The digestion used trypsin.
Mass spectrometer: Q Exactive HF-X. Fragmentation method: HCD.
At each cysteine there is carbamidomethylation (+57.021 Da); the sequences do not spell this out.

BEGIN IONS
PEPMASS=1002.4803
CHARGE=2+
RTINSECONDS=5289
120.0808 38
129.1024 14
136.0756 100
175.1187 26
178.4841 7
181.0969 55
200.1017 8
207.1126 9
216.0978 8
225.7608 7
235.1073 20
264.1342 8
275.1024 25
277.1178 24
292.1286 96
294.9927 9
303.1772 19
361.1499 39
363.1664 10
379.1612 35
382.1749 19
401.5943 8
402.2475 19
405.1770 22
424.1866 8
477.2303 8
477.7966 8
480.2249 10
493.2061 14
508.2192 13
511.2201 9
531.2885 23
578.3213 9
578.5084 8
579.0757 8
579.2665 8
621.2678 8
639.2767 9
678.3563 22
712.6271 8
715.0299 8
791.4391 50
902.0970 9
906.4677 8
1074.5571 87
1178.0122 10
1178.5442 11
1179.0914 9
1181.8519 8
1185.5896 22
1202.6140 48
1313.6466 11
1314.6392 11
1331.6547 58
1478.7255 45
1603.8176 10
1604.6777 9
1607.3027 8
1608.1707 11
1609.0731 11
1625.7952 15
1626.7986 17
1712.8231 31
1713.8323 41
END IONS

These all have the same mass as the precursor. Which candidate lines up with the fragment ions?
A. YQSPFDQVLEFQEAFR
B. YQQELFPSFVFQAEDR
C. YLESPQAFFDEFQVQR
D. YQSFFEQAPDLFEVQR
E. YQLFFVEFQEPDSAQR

Candidate D: YQSFFEQAPDLFEVQR. Matched b and y ions stand at 5 for A, 3 for B, 3 for C, 15 for D and 5 for E.

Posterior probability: 0.99
Fragment matches: y1 (175.1187) | y2 (303.1772) | y3 (402.2475) | y4 (531.2885) | y5 (678.3563) | y6 (791.4391) | y7 (906.4677) | y9 (1074.5571) | y10 (1202.6140) | y11 (1331.6547) | y12 (1478.7255) | y13 (1625.7952) | y14 (1712.8231) | b2 (292.1286) | b3 (379.1612) | y10-NH3 (1185.5896) | y11-H2O (1313.6466) | y11-NH3 (1314.6392) | b2-NH3 (275.1024) | b3-H2O (361.1499) | b4-H2O (508.2192) | a2 (264.1342) | int(QA) (200.1017) | int(SF-CO) (207.1126) | int(QS) (216.0978) | int(SF) (235.1073) | int(FE) (277.1178) | int(QSF) (363.1664) | int(SFF) (382.1749) | int(FEQ) (405.1770) | int(FFE) (424.1866) | int(SFFE) (511.2201) | Imm-F (120.0808) | Imm-Y (136.0756) | y13 13C (1626.7986) | y14 13C (1713.8323)